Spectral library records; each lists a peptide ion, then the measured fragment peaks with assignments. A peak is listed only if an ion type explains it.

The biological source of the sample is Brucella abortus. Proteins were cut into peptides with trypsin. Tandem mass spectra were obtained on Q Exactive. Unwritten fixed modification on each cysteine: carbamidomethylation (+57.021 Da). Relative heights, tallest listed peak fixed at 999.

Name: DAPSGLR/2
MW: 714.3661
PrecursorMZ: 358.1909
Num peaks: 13
158.0924 52 y1-NH3
159.0769 513 a2
175.1193 228 y1
187.0723 96 b2
265.1587 669 y5^2
328.2016 21 y3-NH3
345.2253 206 y3
414.2449 47 y4-H2O
415.2307 22 y4-NH3
432.2574 999 y4
511.2983 24 y5-H2O
512.2846 66 y5-NH3
529.3106 801 y5
Estimated confidence: high, 95%

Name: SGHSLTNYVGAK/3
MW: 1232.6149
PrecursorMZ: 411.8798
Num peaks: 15
129.1028 470 y1-H2O
130.0868 522 y1-NH3
136.0761 890 imm. Y
147.1132 810 y1
218.1503 93 y2
275.1714 999 y3
282.1181 120 b3
369.1536 127 b4
374.2409 557 y4
464.2308 112 b5-H2O
482.2399 101 b5
537.2991 305 y5
565.2703 88 b6-H2O
651.3434 102 y6
697.3295 119 b7
Estimated confidence: very high, 99%

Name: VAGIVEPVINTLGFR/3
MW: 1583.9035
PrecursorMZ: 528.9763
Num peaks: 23
120.0822 305 imm. F
143.1180 661 a2
171.1134 200 b2
175.1194 423 y1
197.1285 218 int(PV)
201.1231 180 int(VE-CO)
227.1033 166 int(EP)
228.1339 162 b3
229.1184 230 int(VE)
313.2236 236 a4
341.2192 145 b4
379.2076 480 y3
399.2234 135 int(GIVE)
492.2952 429 y4
569.3305 146 b6
593.3381 558 y5
689.3711 165 y6-H2O
690.3582 255 y6-NH3
707.3883 999 y6
803.4440 147 y7-NH3
820.4753 849 y7
919.5472 147 y8
1016.5839 217 y9
Estimated confidence: very high, 99%

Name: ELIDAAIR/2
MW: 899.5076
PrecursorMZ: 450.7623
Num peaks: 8
175.1198 455 y1
215.1393 540 a2
243.1337 81 b2
258.1076 71 int(DAA)
359.2407 72 y3
430.2774 580 y4
545.3060 999 y5
658.3929 496 y6
Estimated confidence: very high, 99%